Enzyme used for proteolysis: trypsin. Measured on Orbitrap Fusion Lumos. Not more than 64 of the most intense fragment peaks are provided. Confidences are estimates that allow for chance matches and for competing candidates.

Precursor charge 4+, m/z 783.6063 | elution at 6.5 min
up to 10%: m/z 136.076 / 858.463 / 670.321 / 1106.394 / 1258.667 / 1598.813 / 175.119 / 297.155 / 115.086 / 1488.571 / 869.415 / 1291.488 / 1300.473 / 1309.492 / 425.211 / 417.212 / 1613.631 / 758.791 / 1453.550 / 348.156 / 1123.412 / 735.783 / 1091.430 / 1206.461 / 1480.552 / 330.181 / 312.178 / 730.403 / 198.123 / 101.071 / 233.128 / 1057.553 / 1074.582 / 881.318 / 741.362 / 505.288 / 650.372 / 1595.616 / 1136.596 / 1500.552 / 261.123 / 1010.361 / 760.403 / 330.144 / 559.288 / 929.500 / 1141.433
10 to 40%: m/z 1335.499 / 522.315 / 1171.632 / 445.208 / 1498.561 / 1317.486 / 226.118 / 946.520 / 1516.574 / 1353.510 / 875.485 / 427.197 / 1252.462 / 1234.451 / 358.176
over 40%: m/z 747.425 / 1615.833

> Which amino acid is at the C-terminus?
Arginine (R)

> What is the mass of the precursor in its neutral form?
3130.396 Da, the result of (m/z minus 1.00728) times 4.

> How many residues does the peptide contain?
Its length is 27 residues.

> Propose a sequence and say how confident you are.
EDSSGMHHENQTYPPYSPQAQPQPIHR
How sure: 0.99

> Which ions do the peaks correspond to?
175.119 [y1], 312.178 [y2], 522.315 [y4], 650.372 [y5], 747.425 [y6], 875.485 [y7], 946.520 [y8], 1074.582 [y9], 1171.632 [y10], 1258.667 [y11], 1615.833 [y14], 881.318 [b8], 1010.361 [b9], 1252.462 [b11], 1353.510 [b12], 1516.574 [b13], 758.791 [b13++], 1613.631 [b14], 505.288 [y4-NH3], 730.403 [y6-NH3], 858.463 [y7-NH3], 929.500 [y8-NH3], 1057.553 [y9-NH3], 1598.813 [y14-NH3], 1106.394 [b10-H2O], 1234.451 [b11-H2O], 1335.499 [b12-H2O], 1498.561 [b13-H2O], 1595.616 [b14-H2O], 1488.571 [a13], 198.123 [PQ-CO internal], 226.118 [PQ internal], 233.128 [YP-CO internal], 261.123 [YP internal], 297.155 [PQA internal], 330.144 [PYS-H2O internal], 348.156 [PYS internal], 358.176 [YPP internal], 425.211 [PQAQ internal], 445.208 [PPYS internal], 670.321 [PPYSPQ internal], 101.071 [imm. Q], 136.076 [imm. Y]

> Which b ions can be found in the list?
b8, b9, b11, b12, b13 and b14.

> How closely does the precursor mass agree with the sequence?
Theoretical m/z 783.6061; mass error +0.3 ppm.